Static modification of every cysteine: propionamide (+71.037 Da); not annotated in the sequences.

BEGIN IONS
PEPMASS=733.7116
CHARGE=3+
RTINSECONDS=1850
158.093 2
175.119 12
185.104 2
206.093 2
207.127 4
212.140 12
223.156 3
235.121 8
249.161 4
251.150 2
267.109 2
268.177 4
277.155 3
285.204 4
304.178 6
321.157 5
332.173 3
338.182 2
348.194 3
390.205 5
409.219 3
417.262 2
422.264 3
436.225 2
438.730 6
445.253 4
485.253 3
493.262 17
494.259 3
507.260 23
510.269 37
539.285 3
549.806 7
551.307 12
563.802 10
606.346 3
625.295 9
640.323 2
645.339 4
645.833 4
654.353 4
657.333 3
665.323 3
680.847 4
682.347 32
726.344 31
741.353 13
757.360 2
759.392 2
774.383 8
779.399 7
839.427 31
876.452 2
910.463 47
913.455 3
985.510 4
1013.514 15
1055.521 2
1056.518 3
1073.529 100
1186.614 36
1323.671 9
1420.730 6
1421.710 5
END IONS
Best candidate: KRHEMPPHIYAITDTAYR
Reliability: 99%
Modifications: none | Formula: C98H151N29O27S | Precursor mass error: +3.4 ppm | Intensity explained: 82% | Backbone bonds with an ion: 16 of 17 | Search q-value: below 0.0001 | Protein match: Myosin-9 (MYH9, P35579) | Precursor neutral mass: 2198.113 Da | Residues the ladder does not order: K1-R2
Fragment annotation:
175.119: y1
338.182: y2
409.219: y3
510.269: y4
625.295: y5
726.344: y6
839.427: y7
910.463: y8
1073.529: y9
1186.614: y10
1323.671: y11
1420.730: y12
759.392: y13++
285.204: b2
422.264: b3
551.307: b4
682.347: b5
779.399: b6
390.205: b6++
876.452: b7
438.730: b7++
1013.514: b8
507.260: b8++
563.802: b9++
645.339: b10++
680.847: b11++
158.093: y1-NH3
321.157: y2-NH3
1055.521: y9-H2O
268.177: b2-NH3
665.323: b5-NH3
654.353: a5
985.510: a8
223.156: internal HI-CO
235.121: internal PH
249.161: internal IY-CO
251.150: internal HI
267.109: internal HE
277.155: internal IY
332.173: internal PPH
348.194: internal IYA
485.253: internal HIYA

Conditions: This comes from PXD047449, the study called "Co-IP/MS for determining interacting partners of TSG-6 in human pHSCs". The sample analysed here came from Homo sapiens. Experimental condition: material: primary hepatic stellate cells; treatment: vehicle (PBS); time: 1 h; extract: anti-His tag co-immunoprecipitation. Digest: trypsin. Fragmentation: HCD; instrument: Orbitrap Fusion.